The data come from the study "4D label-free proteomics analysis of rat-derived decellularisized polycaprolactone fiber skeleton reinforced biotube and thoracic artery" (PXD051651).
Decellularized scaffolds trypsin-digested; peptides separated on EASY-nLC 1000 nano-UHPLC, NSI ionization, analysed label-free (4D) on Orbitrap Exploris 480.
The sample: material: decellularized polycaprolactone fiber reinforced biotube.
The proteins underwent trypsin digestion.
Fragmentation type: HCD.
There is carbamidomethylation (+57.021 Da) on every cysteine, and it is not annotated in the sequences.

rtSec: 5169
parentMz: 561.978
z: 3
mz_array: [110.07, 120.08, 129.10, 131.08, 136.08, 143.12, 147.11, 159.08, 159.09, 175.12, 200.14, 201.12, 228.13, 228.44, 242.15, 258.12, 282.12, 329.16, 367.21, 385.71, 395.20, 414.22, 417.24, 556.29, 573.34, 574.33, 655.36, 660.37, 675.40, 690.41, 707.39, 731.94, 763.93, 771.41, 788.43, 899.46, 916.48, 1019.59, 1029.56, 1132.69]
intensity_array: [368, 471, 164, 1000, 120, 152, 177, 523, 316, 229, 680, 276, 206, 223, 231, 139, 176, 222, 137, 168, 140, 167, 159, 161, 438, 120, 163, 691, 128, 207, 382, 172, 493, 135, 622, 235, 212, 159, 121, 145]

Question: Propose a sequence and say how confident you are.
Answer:
1. NLWAAVLQQSGVLER (very high)

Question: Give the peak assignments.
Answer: 660.37 is y6; 200.14 is a2; 788.43 is y7; 573.34 is y5; 159.09 is imm W; 899.46 is y8-NH3; 242.15 is internal LQ; 175.12 is y1; 329.16 is internal WAA; 916.48 is y8; 228.13 is b2; 385.71 is y7-H2O^2; 414.22 is b3; 655.36 is b6; 556.29 is b5; 417.24 is y3; 258.12 is internal WA; 771.41 is y7-NH3; 1029.56 is y9

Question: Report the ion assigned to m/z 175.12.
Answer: That peak, m/z 175.12, is y1: the last residue (R), charge 1+.